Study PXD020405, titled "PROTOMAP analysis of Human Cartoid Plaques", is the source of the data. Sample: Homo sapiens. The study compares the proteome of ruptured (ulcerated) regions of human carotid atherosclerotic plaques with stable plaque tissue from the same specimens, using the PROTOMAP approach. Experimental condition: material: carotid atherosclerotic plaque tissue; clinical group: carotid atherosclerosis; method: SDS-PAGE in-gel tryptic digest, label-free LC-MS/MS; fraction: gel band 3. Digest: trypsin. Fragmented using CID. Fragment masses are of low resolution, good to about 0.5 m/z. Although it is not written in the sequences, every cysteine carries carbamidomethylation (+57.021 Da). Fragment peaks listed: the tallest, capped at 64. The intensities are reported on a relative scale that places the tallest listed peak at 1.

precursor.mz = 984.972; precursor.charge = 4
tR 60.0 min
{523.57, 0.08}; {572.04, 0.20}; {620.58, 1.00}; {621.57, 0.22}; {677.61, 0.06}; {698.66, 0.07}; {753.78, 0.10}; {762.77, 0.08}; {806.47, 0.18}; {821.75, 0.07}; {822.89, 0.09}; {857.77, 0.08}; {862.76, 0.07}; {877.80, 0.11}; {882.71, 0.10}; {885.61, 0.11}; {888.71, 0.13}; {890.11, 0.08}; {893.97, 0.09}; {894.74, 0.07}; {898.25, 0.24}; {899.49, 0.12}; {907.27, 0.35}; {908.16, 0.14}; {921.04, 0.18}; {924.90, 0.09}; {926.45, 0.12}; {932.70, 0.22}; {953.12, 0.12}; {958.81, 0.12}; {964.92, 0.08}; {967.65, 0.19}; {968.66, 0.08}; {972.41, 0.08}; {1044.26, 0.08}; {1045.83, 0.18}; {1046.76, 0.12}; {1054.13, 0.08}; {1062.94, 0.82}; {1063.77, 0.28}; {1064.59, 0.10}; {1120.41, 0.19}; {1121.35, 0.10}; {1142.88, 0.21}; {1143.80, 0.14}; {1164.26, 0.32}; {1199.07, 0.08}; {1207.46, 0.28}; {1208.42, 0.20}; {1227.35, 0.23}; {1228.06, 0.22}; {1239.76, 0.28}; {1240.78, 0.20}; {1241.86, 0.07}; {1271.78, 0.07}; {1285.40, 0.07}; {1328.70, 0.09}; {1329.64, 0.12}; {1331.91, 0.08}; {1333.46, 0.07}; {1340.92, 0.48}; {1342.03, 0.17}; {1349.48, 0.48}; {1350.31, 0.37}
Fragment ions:
y6 677.61
y7 +E 806.47
y8 +A 877.80
y10 +PA 1045.83
y10²⁺ 523.57
y11 +P 1142.88
y11²⁺ 572.04
y12 +P 1239.76
y12²⁺ 620.58
y20²⁺ 1062.94
y21²⁺ +D 1120.41
y23²⁺ +SS 1207.46
y34³⁺ 1227.35
b12²⁺ 698.66
b13²⁺ +Q 762.77
b16²⁺ +SSD 907.27
b23²⁺ 1285.40
b24²⁺ +Q 1349.48
b26³⁺ +PP 964.92
y10 isotope 1046.76
y11 isotope 1143.80
y12 isotope 1240.78
Proposed sequence: EKPKEVAENQQNQSSDPEEEKGSQPPPAAESQSSLR as its M+1 isotope
Estimated probability: 0.30
Competing matches: EKPKEVAENQQNQSSDPEEEKGSQ(+0.98)PPPAAESQSSLR 0.30; EKPKEVAENQQN(+0.98)QSSDPEEEKGSQPPPAAESQSSLR 0.10; EKPKEVAEN(+0.98)QQNQSSDPEEEKGSQPPPAAESQSSLR 0.05